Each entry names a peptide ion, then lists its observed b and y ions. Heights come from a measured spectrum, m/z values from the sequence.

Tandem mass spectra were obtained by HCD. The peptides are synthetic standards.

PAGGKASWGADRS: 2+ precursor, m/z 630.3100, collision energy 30
pk 849.385 100 [y8+];
pk 546.265 70 [y11++];
pk 581.784 70 [y12++];
pk 778.348 70 [y7+];
pk 1091.523 40 [y11+];
pk 411.235 30 [b5+];
pk 505.237 30 [y5+];
pk 691.316 30 [y6+];
pk 169.097 20 [b2+];
pk 226.119 20 [b3+];
pk 262.151 20 [y2+];
pk 283.140 20 [b4+];
pk 482.272 20 [b6+];
pk 1162.560 20 [y12+];
pk 569.304 10 [b7+];
pk 577.789 10 [b12++]

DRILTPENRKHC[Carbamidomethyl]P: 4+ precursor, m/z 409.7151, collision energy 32
pk 519.251 100 [y8++];
pk 498.303 99 [b4+];
pk 385.219 78 [b3+];
pk 470.725 59 [y7++];
pk 272.135 49 [b2+];
pk 116.071 46 [y1+];
pk 276.101 27 [y2+];
pk 300.179 19 [b5++];
pk 346.503 12 [y8+++];
pk 569.775 10 [y9++];
pk 599.351 9 [b5+];
pk 406.203 8 [y6++];
pk 940.442 7 [y7+];
pk 413.160 6 [y3+];
pk 507.597 6 [b12+++];
pk 314.152 5 [y7+++];
pk 811.399 5 [y6+];
pk 454.253 3 [b11+++]

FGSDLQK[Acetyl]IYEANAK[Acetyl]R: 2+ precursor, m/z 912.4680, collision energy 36
pk 893.448 100 [y7+];
pk 1006.532 71 [y8+];
pk 1176.637 57 [y9+];
pk 601.342 35 [y5+];
pk 730.384 28 [y6+];
pk 407.156 24 [b4+];
pk 1304.696 23 [y10+];
pk 175.119 21 [y1+];
pk 205.097 17 [b2+];
pk 530.305 14 [y4+];
pk 520.240 10 [b5+];
pk 416.262 8 [y3+];
pk 292.129 7 [b3+];
pk 345.224 6 [y2+];
pk 1417.780 5 [y11+];
pk 648.299 4 [b6+];
pk 818.404 2 [b7+]

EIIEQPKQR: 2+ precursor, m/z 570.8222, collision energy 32
pk 528.325 100 [y4+];
pk 785.426 81 [y6+];
pk 898.510 69 [y7+];
pk 243.134 60 [b2+];
pk 656.384 45 [y5+];
pk 449.759 36 [y7++];
pk 175.119 11 [y1+];
pk 393.217 11 [y6++];
pk 356.218 9 [b3+];
pk 506.301 9 [y8++];
pk 303.178 8 [y2+];
pk 431.272 5 [y3+];
pk 485.261 5 [b4+];
pk 264.666 3 [y4++];
pk 328.696 3 [y5++];
pk 613.319 1 [b5+];
pk 1011.595 1 [y8+]

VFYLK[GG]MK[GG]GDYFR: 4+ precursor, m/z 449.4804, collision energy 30
pk 657.299 100 [y5+];
pk 636.811 66 [y8++];
pk 485.251 49 [y3+];
pk 247.144 36 [b2+];
pk 322.187 34 [y2+];
pk 693.353 32 [y9++];
pk 450.222 26 [y6++];
pk 515.742 25 [y7++];
pk 1030.477 23 [y7+];
pk 600.278 20 [y4+];
pk 899.437 19 [y6+];
pk 175.119 15 [y1+];
pk 410.207 14 [b3+];
pk 774.885 6 [y10++];
pk 655.832 3 [b9++];
pk 523.292 2 [b4+];
pk 765.429 2 [b5+];
pk 598.318 1 [b8++]